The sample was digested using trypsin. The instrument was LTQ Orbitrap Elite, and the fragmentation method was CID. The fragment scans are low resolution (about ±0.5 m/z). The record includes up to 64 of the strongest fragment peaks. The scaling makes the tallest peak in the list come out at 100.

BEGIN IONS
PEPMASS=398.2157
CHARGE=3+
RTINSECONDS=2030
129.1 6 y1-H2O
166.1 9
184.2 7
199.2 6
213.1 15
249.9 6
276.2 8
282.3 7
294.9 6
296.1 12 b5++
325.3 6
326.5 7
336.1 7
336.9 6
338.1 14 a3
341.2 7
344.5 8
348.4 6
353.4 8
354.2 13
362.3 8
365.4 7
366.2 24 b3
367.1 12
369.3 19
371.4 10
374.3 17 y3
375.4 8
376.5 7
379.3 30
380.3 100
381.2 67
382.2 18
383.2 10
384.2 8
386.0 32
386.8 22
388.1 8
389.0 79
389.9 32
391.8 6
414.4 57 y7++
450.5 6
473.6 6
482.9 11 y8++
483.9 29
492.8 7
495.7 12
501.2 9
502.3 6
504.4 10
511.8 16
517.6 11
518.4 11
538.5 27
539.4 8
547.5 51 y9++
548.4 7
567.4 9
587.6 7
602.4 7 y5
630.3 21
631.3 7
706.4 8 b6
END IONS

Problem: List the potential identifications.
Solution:
  VEHPQDLINK (prob. 99%)

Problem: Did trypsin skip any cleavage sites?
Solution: No.